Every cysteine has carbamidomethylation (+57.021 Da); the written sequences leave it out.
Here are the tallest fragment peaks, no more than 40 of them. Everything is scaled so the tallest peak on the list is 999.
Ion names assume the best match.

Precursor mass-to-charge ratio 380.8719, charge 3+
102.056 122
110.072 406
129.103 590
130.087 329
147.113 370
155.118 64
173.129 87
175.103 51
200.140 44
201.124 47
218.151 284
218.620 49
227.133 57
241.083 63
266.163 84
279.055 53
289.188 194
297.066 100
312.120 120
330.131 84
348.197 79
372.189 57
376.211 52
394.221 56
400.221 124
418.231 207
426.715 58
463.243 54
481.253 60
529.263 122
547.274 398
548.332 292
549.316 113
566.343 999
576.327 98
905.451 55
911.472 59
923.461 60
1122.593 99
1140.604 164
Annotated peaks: [(147.113, "y(1) +K"), (218.151, "y(2) +A"), (289.188, "y(3) +A"), (418.231, "y(4) +E"), (547.274, "y(5) +E"), (266.163, "b(2) +HK"), (394.221, "b(3) +Q"), (481.253, "b(4) +S"), (426.715, "b(7)^2+ +LEE"), (923.461, "b(8) +A"), (129.103, "y(1)-H2O"), (130.087, "y(1)-NH3"), (200.140, "y(2)-H2O"), (201.124, "y(2)-NH3"), (400.221, "y(4)-H2O"), (529.263, "y(5)-H2O"), (376.211, "b(3)-H2O"), (463.243, "b(4)-H2O"), (576.327, "b(5)-H2O"), (905.451, "b(8)-H2O"), (1140.604, "parent"), (312.120, "int EEA-H2O"), (330.131, "int EEA"), (102.056, "Imm-E"), (110.072, "Imm-H")]
Candidate: HKQSLEEAAK
P(correct): 99%
Chemical formula: C48H81N15O17; Monoisotopic mass: 1139.5935 Da; Precursor mass error: +0.3 ppm; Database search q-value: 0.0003; Precursor neutral mass: 1139.594 Da

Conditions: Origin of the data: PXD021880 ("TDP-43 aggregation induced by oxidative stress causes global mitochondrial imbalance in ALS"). This one is from Mus musculus. Proteolytic enzyme: trypsin. Measurements were performed with Q Exactive HF as the instrument. Note that fragments of known charge are reported as if singly charged.